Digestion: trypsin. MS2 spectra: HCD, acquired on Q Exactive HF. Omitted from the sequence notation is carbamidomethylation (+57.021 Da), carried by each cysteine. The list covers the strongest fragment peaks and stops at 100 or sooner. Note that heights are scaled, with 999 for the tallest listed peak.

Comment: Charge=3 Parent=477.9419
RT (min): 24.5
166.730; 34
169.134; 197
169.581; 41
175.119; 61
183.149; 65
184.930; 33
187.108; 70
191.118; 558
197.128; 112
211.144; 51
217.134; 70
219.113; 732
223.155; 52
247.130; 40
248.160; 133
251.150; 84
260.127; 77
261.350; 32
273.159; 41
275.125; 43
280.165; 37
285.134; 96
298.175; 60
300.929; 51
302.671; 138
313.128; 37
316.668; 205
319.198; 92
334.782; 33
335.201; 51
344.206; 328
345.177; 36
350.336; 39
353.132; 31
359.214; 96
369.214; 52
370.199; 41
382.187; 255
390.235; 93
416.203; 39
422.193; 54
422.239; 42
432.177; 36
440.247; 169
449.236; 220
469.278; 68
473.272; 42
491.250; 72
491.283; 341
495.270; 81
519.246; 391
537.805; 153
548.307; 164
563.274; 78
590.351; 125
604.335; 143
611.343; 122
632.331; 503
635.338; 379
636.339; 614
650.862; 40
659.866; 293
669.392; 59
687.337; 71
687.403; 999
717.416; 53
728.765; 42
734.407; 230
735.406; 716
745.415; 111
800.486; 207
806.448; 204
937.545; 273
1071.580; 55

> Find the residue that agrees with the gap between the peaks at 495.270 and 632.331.
Spacing 137.061 -> histidine (H), residue mass 137.059.

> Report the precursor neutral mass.
Mass (neutral) 1430.804 Da, computed as (m/z − 1.00728) × 3.

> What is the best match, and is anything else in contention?
IPFHHLPVTAATK
Reliability: 99%

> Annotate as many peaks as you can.
169.134 (internal-PV-28) | 183.149 (a2) | 187.108 (y4-17(2+)) | 197.128 (internal-PV) | 211.144 (b2) | 223.155 (internal-HL-28) | 247.130 (internal-HH-28) | 248.160 (y2) | 251.150 (internal-HL) | 275.125 (internal-HH) | 280.165 (internal-PVT-18) | 285.134 (internal-FH) | 298.175 (internal-PVT) | 316.668 (b5(2+)) | 319.198 (y3) | 335.201 (y7-18(2+)) | 344.206 (y7(2+)) | 345.177 (internal-TAAT) | 369.214 (internal-PVTA) | 382.187 (internal-PFH) | 390.235 (y4) | 422.193 (internal-FHH) | 440.247 (y12(3+)) | 469.278 (y9(2+)) | 473.272 (y5-18) | 491.283 (y5) | 495.270 (b4) | 519.246 (internal-PFHH) | 537.805 (y10(2+)) | 548.307 (b10-18(2+)) | 590.351 (y6) | 604.335 (a5) | 611.343 (y11(2+)) | 632.331 (b5) | 650.862 (y12-18(2+)) | 659.866 (y12(2+)) | 669.392 (y7-18) | 687.403 (y7) | 717.416 (a6) | 745.415 (b6) | 800.486 (y8) | 937.545 (y9)